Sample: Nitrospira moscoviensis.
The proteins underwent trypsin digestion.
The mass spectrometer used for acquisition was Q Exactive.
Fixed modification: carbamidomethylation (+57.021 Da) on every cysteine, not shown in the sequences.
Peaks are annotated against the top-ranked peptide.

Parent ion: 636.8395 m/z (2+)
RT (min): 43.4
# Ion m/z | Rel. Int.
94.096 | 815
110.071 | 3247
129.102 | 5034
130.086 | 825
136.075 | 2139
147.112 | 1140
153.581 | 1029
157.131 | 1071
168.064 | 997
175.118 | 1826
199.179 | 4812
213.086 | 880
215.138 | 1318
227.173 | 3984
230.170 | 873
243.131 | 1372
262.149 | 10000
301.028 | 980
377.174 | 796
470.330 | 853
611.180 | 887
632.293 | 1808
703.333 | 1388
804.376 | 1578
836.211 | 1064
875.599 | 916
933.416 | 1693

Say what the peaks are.
ion	m/z
y1 +R	175.118
y2 +S	262.149
y3 +N[Deamidated]	377.174
y6 +GPT	632.293
y7 +A	703.333
y8 +T	804.376
y9 +E	933.416
b2 +LL	227.173
a2	199.179
internal-IE-CO	215.138
internal-IE	243.131

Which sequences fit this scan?
1) LLIETAGPTN[Deamidated]SR - 99%

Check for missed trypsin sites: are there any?
None present.